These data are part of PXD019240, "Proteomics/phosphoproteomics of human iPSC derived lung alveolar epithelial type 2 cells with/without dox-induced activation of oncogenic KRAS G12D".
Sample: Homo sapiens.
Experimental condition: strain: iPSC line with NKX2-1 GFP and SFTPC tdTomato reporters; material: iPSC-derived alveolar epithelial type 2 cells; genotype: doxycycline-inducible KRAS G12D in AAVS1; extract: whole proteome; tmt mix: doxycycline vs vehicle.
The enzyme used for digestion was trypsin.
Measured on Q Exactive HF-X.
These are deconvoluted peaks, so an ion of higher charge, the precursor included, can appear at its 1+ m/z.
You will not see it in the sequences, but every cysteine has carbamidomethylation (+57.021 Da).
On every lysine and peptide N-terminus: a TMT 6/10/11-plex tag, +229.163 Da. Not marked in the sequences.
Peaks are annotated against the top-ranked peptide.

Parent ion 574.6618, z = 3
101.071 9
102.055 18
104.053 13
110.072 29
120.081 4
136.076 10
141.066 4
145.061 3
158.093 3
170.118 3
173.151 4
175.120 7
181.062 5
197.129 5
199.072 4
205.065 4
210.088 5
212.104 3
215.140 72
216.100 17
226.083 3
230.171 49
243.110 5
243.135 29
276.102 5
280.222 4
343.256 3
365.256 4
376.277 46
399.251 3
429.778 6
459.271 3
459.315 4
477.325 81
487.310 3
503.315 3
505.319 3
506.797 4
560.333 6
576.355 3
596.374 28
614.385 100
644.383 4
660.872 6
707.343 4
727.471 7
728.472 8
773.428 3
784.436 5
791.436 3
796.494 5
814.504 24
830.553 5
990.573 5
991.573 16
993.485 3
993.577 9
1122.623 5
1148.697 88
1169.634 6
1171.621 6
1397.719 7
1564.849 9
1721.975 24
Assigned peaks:
| m/z | ion |
|---|---|
| 175.120 | y1 |
| 993.485 | y8 |
| 365.256 | b3++ |
| 429.778 | b4++ |
| 503.315 | b5++ |
| 560.333 | b6++ |
| 660.872 | b8++ |
| 158.093 | y1-NH3 |
| 1721.975 | precursor |
| 102.055 | imm E |
| 120.081 | imm F |
| 230.171 | whole tag |
Putative IDs: {"KAAEFNSNLNR": "good"}
Mods: only the fixed ones; Chemical formula: C69[13C]8H126N20[15N]2O22; Calculated monoisotopic mass: 1720.9626 Da; Precursor mass error: +0.6 ppm; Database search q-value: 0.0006; From protein: PHD finger protein 10 (PHF10, Q8WUB8); Residues: 206-216; Taxon: Homo sapiens; Measured neutral mass: 1720.964 Da; Stretches of unproven order: K1-A3, S7-N8, L9-N10